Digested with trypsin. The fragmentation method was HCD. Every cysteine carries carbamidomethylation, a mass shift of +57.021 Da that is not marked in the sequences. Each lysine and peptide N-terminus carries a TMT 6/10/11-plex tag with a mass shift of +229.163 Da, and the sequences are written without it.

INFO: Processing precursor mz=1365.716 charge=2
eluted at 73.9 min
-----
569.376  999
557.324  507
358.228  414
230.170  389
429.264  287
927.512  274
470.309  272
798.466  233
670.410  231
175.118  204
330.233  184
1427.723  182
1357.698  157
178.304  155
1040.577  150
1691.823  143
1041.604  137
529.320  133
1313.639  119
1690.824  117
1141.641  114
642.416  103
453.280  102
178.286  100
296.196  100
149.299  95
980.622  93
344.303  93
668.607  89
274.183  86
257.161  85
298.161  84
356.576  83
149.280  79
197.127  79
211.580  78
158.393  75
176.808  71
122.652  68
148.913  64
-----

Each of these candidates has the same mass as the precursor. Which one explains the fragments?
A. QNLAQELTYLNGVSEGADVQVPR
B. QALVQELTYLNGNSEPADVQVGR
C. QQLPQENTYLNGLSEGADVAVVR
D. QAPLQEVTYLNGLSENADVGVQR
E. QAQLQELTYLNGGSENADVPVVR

Pick E, QAQLQELTYLNGGSENADVPVVR.

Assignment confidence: near certain, 99%
Peak assignments: 175.118: y1 +R, 274.183: y2 +V, 470.309: y4 +PV, 569.376: y5 +V, 1313.639: y13, 1690.824: y16 +TYL, 358.228: b1 +Q, 429.264: b2 +A, 557.324: b3 +Q, 670.410: b4 +L, 798.466: b5 +Q, 927.512: b6 +E, 1040.577: b7 +L, 1141.641: b8 +T, 257.161: y2-NH3, 453.280: y4-NH3, 330.233: a1, 529.320: a3, 642.416: a4, 197.127: int VP, 296.196: int VPV, 230.170: whole tag, 1691.823: y16 iso1